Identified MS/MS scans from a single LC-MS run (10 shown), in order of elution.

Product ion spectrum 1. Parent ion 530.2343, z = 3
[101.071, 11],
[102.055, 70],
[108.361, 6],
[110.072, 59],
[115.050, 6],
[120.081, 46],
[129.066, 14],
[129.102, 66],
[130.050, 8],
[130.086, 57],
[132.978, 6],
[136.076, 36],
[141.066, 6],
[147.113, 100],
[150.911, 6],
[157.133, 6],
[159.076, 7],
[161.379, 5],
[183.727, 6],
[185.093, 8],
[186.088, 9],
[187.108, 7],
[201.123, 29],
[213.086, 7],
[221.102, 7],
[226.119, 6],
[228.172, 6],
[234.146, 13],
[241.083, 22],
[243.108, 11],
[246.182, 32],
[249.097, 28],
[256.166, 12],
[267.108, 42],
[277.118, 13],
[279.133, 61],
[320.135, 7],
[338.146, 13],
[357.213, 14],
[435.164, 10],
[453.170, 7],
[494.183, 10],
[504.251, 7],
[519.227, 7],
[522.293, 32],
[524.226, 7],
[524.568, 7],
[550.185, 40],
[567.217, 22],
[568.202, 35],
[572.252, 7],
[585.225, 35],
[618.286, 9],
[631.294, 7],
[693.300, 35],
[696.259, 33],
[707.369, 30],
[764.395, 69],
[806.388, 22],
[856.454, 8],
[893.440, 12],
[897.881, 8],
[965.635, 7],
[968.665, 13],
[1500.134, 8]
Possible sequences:
1. EHADDQEGGQFEVK (confidence 0.99)
PTMs: none
From protein: Microfibrillar-associated protein 3-like (MFAP3L, O75121)
Protein positions: 328-341
Stretches of unproven order: E1-H2, G9-Q10, F11-E12
Peak labels: y1 147.113, y2 246.182, y4 522.293, y6 707.369, y7 764.395, y8 893.440, b2 267.108, b3 338.146, b4 453.170, b5 568.202, b6 696.259, y1-H2O 129.102, y1-NH3 130.086, y2-H2O 228.172, y3-H2O 357.213, b2-H2O 249.097, b3-H2O 320.135, b4-H2O 435.164, b5-H2O 550.185, a1 102.055, precursor-H2O 3+ 524.226, int. GG 115.050, int. GQ 186.088, int. GGQ 243.108, int. FE 277.118, Q immonium 101.071, H immonium 110.072, F immonium 120.081

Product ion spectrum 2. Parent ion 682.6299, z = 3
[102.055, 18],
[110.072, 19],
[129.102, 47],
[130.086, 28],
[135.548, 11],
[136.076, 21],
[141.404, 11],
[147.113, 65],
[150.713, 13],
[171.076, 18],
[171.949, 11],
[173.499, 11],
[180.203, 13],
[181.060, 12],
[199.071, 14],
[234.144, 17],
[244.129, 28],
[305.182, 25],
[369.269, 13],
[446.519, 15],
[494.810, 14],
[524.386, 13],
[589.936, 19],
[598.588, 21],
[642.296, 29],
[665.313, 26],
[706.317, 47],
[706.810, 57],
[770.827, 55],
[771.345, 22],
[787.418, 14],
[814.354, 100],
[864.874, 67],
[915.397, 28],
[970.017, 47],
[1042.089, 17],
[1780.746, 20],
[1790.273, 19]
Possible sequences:
1. ESTTSEQSARMTAMDN(deam)ASK (confidence 0.95)
PTMs: deamidation on N16
From protein: ATP synthase F(1) complex subunit gamma, mitochondrial (ATP5F1C, P36542)
Protein positions: 244-262
Stretches of unproven order: E1-S2, S8-N16
Peak labels: y1 147.113, y2 234.144, y3 305.182, y12 2+ 642.296, y13 2+ 706.317, y14 2+ 770.827, y15 2+ 814.354, y16 2+ 864.874, y17 2+ 915.397, y1-H2O 129.102, y1-NH3 130.086, b2-H2O 199.071, a1 102.055

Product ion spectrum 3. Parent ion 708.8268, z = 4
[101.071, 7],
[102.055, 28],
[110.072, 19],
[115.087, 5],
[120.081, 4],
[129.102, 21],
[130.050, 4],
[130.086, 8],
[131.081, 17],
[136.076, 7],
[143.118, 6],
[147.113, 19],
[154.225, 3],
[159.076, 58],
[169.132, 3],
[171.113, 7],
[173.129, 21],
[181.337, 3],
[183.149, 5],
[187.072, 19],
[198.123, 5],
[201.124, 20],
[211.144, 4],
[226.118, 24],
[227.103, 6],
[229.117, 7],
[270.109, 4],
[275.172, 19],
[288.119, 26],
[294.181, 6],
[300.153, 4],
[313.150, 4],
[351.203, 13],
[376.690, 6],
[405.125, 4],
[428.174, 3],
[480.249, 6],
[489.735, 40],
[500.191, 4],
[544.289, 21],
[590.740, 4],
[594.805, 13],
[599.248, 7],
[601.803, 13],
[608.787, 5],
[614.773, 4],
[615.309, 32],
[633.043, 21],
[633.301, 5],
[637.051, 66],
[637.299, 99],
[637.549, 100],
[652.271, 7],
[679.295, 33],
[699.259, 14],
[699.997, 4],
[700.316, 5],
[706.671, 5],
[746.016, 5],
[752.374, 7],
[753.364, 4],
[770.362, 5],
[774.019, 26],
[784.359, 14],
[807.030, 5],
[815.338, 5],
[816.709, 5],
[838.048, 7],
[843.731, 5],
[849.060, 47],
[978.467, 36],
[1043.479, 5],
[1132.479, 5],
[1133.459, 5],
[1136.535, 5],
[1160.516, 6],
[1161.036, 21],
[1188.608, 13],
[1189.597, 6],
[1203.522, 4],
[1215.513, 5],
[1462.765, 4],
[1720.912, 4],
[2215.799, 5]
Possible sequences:
1. TGEPQSDQQMRQEEPLPEHPQDGAK (confidence 0.90)
PTMs: none
From protein: Multidrug and toxin extrusion protein 1 (SLC47A1, Q96FL8)
Protein positions: 512-536
Stretches of unproven order: T1-G2, S6-D7, Q8-E14, P15-L16, P17-E18, P20-D22, G23-A24
Peak labels: y1 147.113, y3 275.172, y6 615.309, y7 752.374, y7 2+ 376.690, y9 978.467, y9 2+ 489.735, y11 1188.608, y11 2+ 594.805, y18 3+ 706.671, y20 2+ 1160.516, y20 3+ 774.019, y21 3+ 816.709, y22 3+ 849.060, y22 4+ 637.051, b2 159.076, b3 288.119, y1-H2O 129.102, y1-NH3 130.086, y2-NH3 201.124, b3-H2O 270.109, a2 131.081, int. PQS 313.150, int. PQSD 428.174, Q immonium 101.071, E immonium 102.055, H immonium 110.072, y22 4+ 13C 637.299, y22 4+ 13C2 637.549

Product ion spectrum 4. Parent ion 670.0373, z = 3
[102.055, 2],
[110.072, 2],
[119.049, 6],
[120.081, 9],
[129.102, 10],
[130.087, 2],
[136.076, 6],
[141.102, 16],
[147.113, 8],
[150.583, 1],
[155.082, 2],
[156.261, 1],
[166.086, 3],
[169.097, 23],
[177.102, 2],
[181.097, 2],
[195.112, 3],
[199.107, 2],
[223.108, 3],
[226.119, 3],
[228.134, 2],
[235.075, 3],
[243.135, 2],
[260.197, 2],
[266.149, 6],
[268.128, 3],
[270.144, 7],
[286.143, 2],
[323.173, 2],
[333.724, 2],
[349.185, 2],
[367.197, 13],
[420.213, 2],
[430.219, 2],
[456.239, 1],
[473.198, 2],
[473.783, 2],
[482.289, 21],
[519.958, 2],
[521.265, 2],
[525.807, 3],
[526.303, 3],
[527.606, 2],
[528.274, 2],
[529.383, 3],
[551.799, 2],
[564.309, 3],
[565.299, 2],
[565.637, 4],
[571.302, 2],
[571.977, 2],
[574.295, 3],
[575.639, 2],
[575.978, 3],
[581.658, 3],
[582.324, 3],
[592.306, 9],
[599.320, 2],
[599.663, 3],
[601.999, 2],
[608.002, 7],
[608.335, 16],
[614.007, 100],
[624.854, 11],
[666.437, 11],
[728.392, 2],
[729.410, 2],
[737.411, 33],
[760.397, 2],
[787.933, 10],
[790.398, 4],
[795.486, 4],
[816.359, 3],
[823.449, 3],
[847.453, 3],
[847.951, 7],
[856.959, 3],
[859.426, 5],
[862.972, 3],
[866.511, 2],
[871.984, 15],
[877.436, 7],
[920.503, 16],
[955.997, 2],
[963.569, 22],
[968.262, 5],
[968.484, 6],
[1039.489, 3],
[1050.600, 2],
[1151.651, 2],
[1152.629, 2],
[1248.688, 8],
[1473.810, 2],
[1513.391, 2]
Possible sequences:
1. PAPPATPGAPTSPAEHRLLK (confidence 0.98)
PTMs: none
From protein: Distal membrane-arm assembly complex protein 1 (DMAC1, Q96GE9)
Protein positions: 26-45
Stretches of unproven order: P1-A2, P7-A9, R17-L18
Peak labels: y1 147.113, y2 260.197, y4 529.383, y5 666.437, y5 2+ 333.724, y6 795.486, y7 866.511, y8 963.569, y8 2+ 482.289, y9 1050.600, y9 2+ 525.807, y10 1151.651, y11 1248.688, y11 2+ 624.854, y14 1473.810, y14 2+ 737.411, y15 2+ 787.933, y16 2+ 823.449, y17 2+ 871.984, y17 3+ 581.658, y18 2+ 920.503, y18 3+ 614.007, b2 169.097, b3 266.149, b9 760.397, y1-H2O 129.102, y1-NH3 130.087, y8-NH3 2+ 473.783, y17-H2O 2+ 862.972, a2 141.102, int. PG 155.082, int. TP-H2O 181.097, int. PP 195.112, int. TP 199.107, int. PGA 226.119, int. PAT 270.144, int. PGAP 323.173, int. PPAT 367.197, E immonium 102.055, H immonium 110.072

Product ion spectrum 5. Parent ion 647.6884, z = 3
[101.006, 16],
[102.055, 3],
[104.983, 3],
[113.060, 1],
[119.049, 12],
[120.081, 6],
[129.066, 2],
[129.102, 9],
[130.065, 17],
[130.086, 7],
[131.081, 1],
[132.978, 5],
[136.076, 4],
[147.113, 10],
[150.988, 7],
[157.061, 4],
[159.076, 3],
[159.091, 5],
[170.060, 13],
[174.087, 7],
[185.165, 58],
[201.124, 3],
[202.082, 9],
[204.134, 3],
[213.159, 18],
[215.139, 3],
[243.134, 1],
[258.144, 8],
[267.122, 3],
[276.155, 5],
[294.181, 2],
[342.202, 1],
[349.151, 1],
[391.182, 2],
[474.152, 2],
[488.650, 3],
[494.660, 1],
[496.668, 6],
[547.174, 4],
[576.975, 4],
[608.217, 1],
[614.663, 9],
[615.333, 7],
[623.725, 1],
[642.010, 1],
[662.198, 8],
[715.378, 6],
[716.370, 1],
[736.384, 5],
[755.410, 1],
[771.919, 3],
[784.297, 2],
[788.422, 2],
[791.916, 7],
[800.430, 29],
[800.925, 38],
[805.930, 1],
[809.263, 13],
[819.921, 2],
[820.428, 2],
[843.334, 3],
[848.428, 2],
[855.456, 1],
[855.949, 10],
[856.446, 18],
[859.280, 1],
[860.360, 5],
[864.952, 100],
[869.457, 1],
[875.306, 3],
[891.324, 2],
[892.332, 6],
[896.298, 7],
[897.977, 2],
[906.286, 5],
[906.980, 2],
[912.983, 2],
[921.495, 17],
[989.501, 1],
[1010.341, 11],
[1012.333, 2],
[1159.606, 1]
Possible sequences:
1. VIEGINRGLSNAEREVGK (confidence 0.99)
PTMs: none
From protein: Suprabasin (SBSN, Q6UWP8)
Protein positions: 32-49
Stretches of unproven order: N6-R7, G8-L9, S10-N11, A12-R14, E15-V16
Peak labels: y1 147.113, y2 204.134, y7 788.422, y9 989.501, y11 1159.606, y13 2+ 715.378, y14 2+ 771.919, y15 2+ 800.430, y16 2+ 864.952, y16 3+ 576.975, y17 2+ 921.495, y17 3+ 614.663, b2 213.159, b3 342.202, b14 2+ 755.410, b16 2+ 869.457, b17 2+ 897.977, y1-H2O 129.102, y1-NH3 130.086, y15-NH3 2+ 791.916, y16-H2O 2+ 855.949, y16-NH3 2+ 856.446, y17-NH3 2+ 912.983, a2 185.165, precursor-NH3 3+ 642.010, int. SN-CO 174.087, int. LS 201.124, int. SN 202.082, int. IE-CO 215.139, int. IE 243.134, int. GLS 258.144, E immonium 102.055, y15 2+ 13C 800.925

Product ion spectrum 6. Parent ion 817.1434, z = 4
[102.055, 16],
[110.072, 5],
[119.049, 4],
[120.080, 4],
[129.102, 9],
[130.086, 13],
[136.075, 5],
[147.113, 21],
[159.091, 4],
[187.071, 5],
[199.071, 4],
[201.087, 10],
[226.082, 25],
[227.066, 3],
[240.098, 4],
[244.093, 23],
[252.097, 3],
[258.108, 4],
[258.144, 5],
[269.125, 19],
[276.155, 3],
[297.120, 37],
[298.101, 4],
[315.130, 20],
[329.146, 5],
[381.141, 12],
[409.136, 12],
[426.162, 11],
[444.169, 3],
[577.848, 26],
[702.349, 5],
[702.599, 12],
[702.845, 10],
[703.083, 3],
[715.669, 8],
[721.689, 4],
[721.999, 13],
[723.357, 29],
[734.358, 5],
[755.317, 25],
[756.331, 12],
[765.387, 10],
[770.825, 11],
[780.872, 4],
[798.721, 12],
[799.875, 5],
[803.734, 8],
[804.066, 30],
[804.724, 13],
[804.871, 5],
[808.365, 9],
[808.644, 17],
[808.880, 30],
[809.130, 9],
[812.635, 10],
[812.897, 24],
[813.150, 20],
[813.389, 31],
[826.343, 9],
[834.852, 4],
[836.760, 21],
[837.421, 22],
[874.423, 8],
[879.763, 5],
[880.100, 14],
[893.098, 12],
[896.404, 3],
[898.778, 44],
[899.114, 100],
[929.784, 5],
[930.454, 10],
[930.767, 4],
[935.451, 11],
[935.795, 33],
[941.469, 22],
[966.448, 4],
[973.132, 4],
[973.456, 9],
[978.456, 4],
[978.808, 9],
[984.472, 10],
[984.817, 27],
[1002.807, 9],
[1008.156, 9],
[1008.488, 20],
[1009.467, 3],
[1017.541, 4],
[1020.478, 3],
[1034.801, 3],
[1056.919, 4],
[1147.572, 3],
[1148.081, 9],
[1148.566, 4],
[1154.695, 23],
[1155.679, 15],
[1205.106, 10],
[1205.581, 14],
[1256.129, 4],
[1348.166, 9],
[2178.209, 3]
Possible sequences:
1. ENAEQGEVDMESHRNANAEPAVQRTLLEK (confidence 0.90)
PTMs: none
From protein: CD99 antigen (CD99, P14209)
Protein positions: 157-185
Stretches of unproven order: E1-N2, M10-E11, S12-E19, P20-L27
Peak labels: y1 147.113, y2 276.155, y10 1154.695, y10 2+ 577.848, y18 2+ 1017.541, y20 2+ 1147.572, y20 3+ 765.387, y21 2+ 1205.106, y21 3+ 803.734, y22 3+ 836.760, y23 3+ 879.763, y24 3+ 898.778, y25 3+ 941.469, y26 3+ 984.472, y27 3+ 1008.156, b2 244.093, b3 315.130, b4 444.169, y1-H2O 129.102, y1-NH3 130.086, y2-H2O 258.144, b2-H2O 226.082, b2-NH3 227.066, b3-H2O 297.120, b3-NH3 298.101, b4-H2O 426.162, a1 102.055, precursor-H2O 4+ 812.635, precursor-NH3 4+ 812.897, int. AEQ 329.146, H immonium 110.072, precursor-NH3 4+ 13C 813.150, y23 3+ 13C 880.100, y24 3+ 13C 899.114, y27 3+ 13C 1008.488, y20 2+ 13C 1148.081

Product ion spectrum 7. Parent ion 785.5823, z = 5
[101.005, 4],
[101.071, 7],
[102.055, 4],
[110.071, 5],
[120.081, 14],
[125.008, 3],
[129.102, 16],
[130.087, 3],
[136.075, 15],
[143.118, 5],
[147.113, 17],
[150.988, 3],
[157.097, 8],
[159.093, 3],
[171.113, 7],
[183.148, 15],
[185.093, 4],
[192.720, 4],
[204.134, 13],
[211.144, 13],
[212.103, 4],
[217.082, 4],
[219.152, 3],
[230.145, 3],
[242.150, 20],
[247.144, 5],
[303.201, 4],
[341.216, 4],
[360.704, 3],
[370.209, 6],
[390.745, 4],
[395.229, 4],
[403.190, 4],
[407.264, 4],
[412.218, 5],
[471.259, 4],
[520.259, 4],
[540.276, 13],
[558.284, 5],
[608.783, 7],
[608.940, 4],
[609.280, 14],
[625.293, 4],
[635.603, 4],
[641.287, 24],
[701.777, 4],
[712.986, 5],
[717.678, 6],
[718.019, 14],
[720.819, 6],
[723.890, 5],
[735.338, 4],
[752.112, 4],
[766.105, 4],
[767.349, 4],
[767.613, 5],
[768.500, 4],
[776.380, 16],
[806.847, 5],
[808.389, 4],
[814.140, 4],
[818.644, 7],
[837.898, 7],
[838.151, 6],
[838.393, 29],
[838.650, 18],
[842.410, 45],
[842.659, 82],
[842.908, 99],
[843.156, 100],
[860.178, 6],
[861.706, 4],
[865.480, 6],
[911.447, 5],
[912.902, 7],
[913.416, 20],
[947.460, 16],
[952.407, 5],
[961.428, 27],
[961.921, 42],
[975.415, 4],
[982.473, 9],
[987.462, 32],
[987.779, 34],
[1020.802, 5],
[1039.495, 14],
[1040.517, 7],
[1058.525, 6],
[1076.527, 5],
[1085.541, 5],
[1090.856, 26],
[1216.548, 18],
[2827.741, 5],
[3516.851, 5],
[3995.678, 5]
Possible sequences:
1. AGLQTSPPIVPLDRETQAQPPDGDHSPGN(deam)HEQSYVGK (confidence 0.90)
PTMs: deamidation on N29
From protein: Peroxisomal membrane protein PEX16 (PEX16, Q9Y5Y5)
Protein positions: 133-169
Stretches of unproven order: A1-L3, P7-I9, P11-Q19, P21-D22, G23-D24, H25-S26, P27-N29, H30-Y34
Peak labels: y1 147.113, y2 204.134, y3 303.201, y8 947.460, y11 1216.548, y11 2+ 608.783, y13 2+ 720.819, y15 2+ 806.847, y17 2+ 912.902, y17 3+ 608.940, y18 2+ 961.428, y18 3+ 641.287, y27 3+ 987.462, b3 242.150, b4 370.209, b5 471.259, b6 558.284, b9 865.480, y1-H2O 129.102, y1-NH3 130.087, y18-H2O 2+ 952.407, b6-H2O 540.276, a2 101.071, int. SPPI 395.229, int. PPIV 407.264, E immonium 102.055, H immonium 110.071, Y immonium 136.075

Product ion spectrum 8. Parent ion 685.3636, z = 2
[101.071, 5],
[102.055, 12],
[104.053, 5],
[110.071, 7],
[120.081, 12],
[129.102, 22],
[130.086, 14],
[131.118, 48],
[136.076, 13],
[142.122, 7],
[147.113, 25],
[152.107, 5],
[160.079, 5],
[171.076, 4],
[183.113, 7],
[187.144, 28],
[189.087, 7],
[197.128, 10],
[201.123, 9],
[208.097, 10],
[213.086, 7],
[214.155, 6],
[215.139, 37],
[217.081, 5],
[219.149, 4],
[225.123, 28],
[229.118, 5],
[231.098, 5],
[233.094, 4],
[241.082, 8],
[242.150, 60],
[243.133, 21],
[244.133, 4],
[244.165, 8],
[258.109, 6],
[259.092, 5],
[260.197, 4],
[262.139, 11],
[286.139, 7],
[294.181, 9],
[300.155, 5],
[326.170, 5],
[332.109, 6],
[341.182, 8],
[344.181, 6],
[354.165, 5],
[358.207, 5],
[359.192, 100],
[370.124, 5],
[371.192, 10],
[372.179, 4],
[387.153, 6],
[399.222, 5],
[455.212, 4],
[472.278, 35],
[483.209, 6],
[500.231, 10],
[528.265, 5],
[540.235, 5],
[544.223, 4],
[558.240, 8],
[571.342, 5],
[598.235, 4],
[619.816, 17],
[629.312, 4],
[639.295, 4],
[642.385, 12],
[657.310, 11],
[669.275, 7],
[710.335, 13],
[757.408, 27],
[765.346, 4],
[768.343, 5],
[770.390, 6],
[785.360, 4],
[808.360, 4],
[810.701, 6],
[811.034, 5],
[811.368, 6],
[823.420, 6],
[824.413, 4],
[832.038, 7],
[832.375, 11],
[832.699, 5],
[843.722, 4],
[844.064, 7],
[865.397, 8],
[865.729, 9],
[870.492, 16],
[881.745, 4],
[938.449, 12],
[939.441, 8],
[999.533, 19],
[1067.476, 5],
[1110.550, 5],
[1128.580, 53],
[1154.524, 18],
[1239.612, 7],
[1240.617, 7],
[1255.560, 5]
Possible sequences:
1. LQEEIDAVLPN(deam)K (confidence 0.99)
PTMs: deamidation on N11
Stretches of unproven order: L1-Q2
Peak labels: y1 147.113, y2 262.139, y3 359.192, y4 472.278, y5 571.342, y6 642.385, y7 757.408, y8 870.492, y9 999.533, y10 1128.580, b2 242.150, b3 371.192, b4 500.231, y1-H2O 129.102, y1-NH3 130.086, y3-H2O 341.182, y11-NH3 1239.612, y11-H2O 2+ 619.816, b2-NH3 225.123, b3-NH3 354.165, b4-NH3 483.209, b6-H2O 710.335, a2 214.155, int. ID-CO 201.123, int. PN(deam) 213.086, int. EI-CO 215.139, int. ID 229.118, int. EE-CO 231.098, int. EE-H2O 241.082, int. EI 243.133, int. QE 258.109, int. EE 259.092, int. DAV 286.139, int. IDA 300.155, int. LPN(deam) 326.170, int. EEI 372.179, int. QEE 387.153, int. IDAV 399.222, Q immonium 101.071, E immonium 102.055, y11-NH3 13C 1240.617

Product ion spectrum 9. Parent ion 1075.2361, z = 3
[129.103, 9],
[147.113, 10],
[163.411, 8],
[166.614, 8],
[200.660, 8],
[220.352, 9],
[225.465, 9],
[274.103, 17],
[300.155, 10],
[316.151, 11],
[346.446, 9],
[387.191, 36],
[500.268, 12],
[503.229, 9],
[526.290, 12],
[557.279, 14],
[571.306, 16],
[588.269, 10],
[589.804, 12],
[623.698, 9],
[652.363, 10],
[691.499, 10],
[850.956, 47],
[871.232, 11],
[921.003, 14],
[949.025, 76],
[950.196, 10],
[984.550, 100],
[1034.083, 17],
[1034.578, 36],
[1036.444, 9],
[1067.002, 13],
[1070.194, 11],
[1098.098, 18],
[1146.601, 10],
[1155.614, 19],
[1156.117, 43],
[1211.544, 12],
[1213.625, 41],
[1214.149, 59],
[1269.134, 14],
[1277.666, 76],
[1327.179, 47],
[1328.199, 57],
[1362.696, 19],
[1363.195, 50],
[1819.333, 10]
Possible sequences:
1. LSDALAVEDDQVAPVPLNVVETSSSVRERK (confidence 0.90)
PTMs: none
From protein: Kinectin (KTN1, Q86UP2)
Protein positions: 86-115
Stretches of unproven order: L1-D3, V7-D9, P14-V15, P16-V19, E21-R29
Peak labels: y1 147.113, y10 2+ 589.804, y11 1277.666, y15 2+ 850.956, y17 2+ 949.025, y18 2+ 984.550, y19 2+ 1034.083, y20 2+ 1098.098, y21 2+ 1155.614, y24 2+ 1327.179, y25 2+ 1362.696, b3 316.151, b4 387.191, b5 500.268, b6 571.306, y1-H2O 129.103, y21-H2O 2+ 1146.601, y23-NH3 2+ 1269.134, b7-H2O 652.363, int. SDA 274.103, int. DAL 300.155, y19 2+ 13C 1034.578, y21 2+ 13C 1156.117, y25 2+ 13C 1363.195

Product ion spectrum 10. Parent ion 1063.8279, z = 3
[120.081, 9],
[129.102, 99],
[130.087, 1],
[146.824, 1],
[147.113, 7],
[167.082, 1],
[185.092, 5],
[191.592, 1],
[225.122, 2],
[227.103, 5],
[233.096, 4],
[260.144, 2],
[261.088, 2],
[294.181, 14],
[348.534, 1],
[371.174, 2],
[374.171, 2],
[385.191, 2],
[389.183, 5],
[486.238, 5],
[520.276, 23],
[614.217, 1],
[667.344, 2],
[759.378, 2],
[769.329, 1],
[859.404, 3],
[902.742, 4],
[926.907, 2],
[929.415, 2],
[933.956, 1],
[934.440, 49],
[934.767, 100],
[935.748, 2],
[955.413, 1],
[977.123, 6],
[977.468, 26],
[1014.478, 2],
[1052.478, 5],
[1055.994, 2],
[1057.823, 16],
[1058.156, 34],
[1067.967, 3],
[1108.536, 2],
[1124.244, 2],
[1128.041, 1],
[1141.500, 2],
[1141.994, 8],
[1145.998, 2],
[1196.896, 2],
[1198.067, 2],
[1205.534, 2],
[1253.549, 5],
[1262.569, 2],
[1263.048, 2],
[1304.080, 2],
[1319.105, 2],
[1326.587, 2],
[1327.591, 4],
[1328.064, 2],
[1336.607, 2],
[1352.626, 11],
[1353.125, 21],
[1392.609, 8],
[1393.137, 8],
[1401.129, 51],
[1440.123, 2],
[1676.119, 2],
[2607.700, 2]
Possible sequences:
1. EMKPPTSQEEWEAEFQRYQQFPEFK (confidence 0.99)
PTMs: none
From protein: Heme A synthase COX15 (COX15, Q7KZN9)
Protein positions: 107-131
Stretches of unproven order: E1-M2, S7-E12, A13-E14, F15-R17, Y18-Q20, P22-E23
Peak labels: y1 147.113, y2 294.181, y4 520.276, y5 667.344, y11 2+ 759.378, y13 2+ 859.404, y19 2+ 1253.549, y20 2+ 1304.080, y21 2+ 1352.626, y22 2+ 1401.129, y23 3+ 977.123, b2 261.088, b3 389.183, b4 486.238, b17 2+ 1052.478, y1-H2O 129.102, y1-NH3 130.087, y22-NH3 2+ 1392.609, b3-H2O 371.174, b11-NH3 1326.587, b23-NH3 2+ 1440.123, a2 233.096, precursor-H2O 3+ 1057.823, precursor-NH3 3+ 1058.156, int. FPE 374.171, F immonium 120.081, y21 2+ 13C 1353.125

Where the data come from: The biological source of the sample is Homo sapiens. The sample: method: Q Exactive, LC-MS/MS. Proteolysis: trypsin. Fragmentation | HCD.